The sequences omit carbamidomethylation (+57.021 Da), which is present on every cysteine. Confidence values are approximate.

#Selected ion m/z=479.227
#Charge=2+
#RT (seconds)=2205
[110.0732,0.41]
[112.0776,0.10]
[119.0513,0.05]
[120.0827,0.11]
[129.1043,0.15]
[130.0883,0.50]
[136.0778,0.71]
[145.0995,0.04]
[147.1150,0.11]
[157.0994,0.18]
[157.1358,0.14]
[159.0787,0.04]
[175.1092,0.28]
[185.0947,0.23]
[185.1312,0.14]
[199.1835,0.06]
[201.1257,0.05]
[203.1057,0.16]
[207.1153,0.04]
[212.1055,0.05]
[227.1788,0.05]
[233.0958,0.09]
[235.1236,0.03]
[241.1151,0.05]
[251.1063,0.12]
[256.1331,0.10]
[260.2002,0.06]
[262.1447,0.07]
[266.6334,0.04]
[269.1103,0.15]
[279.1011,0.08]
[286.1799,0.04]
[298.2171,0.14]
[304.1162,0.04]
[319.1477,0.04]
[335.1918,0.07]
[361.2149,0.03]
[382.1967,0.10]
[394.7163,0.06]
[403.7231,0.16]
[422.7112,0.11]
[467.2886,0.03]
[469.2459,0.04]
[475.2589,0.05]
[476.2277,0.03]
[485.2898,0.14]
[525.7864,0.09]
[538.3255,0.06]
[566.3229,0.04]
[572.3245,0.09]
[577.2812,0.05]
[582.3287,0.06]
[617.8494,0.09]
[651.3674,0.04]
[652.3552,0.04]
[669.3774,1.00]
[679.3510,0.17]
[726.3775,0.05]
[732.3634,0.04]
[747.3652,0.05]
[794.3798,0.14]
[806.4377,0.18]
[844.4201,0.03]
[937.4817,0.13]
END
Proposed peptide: YDGFNVDK
Probability correct: 0.99
Mods: none
Theoretical neutral mass: 956.4240 Da
Matched intensity: 29%
Bond coverage: 6 of 7
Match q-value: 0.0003
Source protein: DUF1269 domain-containing protein (BTBSAS_230019, A0A1D2KAT2)
Observed mass: 956.439 Da
Marked peaks: 147.1150: y1+, 262.1447: y2+, 361.2149: y3+, 475.2589: y4+, 679.3510: y6+, 794.3798: y7+, 279.1011: b2+, 129.1043: y1-H2O+, 130.0883: y1-NH3+, 251.1063: a2+, 319.1477: internal GFN, 120.0827: imm F, 136.0778: imm Y
Probable second peptide in the scan: TTAIIMHPSPVNR, 3+, precursor 479.60. Ions: 203.1057: b2+, 485.2898: y4+, 572.3245: y5+, 669.3774: y6+, 806.4377: y7+, 937.4817: y8+

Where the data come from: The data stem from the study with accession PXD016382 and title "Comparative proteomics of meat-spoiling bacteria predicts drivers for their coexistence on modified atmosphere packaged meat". Sample details: material: bacterial cells; medium: meat simulation medium; time: exponential growth phase. The enzyme used for digestion was trypsin. Fragmentation was carried out by HCD, with Q Exactive HF-X as the instrument.